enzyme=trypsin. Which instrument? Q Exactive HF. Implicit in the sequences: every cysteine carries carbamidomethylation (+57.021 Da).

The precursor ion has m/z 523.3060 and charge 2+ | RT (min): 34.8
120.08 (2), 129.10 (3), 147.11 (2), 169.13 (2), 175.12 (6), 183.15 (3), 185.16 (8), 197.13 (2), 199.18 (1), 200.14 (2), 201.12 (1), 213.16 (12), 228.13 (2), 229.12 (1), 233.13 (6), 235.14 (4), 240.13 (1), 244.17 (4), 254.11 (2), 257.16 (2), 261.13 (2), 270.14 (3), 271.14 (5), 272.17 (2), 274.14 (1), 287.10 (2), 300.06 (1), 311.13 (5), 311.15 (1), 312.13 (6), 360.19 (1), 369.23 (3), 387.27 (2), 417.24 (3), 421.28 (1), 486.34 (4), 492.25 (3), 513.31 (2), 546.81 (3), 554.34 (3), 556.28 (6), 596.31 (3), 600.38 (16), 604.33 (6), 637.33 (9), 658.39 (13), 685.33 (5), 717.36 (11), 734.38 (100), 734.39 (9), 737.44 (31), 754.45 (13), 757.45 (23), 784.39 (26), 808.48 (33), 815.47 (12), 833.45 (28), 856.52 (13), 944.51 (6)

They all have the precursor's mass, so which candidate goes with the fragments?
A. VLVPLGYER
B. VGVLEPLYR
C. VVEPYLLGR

A, i.e. VLVPLGYER. Matched b and y fragment ions: 5 for A, 1 for B and 1 for C.

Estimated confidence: 0.95
Fragment annotation:
m/z 175.12: y1
m/z 637.33: y5
m/z 734.38: y6
m/z 833.45: y7
m/z 213.16: b2
m/z 254.11: y4-NH3(2+)
m/z 185.16: a2